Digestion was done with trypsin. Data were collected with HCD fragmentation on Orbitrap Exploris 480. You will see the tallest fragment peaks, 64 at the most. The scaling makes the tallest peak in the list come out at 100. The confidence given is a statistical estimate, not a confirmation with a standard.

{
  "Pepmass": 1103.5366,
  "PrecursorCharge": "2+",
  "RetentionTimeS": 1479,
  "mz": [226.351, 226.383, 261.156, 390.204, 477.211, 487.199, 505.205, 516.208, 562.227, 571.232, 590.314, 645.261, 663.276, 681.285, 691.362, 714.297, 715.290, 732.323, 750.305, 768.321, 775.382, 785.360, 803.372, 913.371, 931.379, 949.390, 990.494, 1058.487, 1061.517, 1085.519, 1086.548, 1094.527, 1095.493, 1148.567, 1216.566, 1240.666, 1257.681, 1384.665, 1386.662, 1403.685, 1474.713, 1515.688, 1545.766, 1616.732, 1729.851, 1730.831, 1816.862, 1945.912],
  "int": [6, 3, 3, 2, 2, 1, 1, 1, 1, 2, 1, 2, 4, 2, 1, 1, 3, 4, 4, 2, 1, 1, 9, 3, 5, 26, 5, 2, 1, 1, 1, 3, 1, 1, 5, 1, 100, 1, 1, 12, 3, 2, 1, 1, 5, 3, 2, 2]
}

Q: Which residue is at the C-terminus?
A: Lysine [K].

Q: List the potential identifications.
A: KSTC(cam)PSAAPSASAPAMTTVENK
Probability: 0.90

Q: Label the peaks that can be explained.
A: y2 (261.156), y3 (390.204), b4 (477.211), y5 (590.314), y6 (691.362), b7 (732.323), a8 (775.382), b8-H2O (785.360), b8 (803.372), y9 (990.494), b11 (1058.487), y10 (1061.517), precursor-H2O++ (1094.527), y11 (1148.567), b13 (1216.566), b15 (1384.665), y14-NH3 (1386.662), y14 (1403.685), y15 (1474.713), b16 (1515.688), y16 (1545.766), b17 (1616.732), y18 (1729.851), b19 (1816.862), b20 (1945.912)

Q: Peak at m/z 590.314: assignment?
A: m/z 590.314 represents y5, namely the last 5 residues (TVENK), charge 1+.

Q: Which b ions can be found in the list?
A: b4, b7, b8, b11, b13, b15, b16, b17, b19 and b20.

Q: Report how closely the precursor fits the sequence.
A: By calculation the m/z is 1103.5276, which means an error of +8.2 ppm.

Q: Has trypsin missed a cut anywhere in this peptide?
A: Missed after K1; count 1.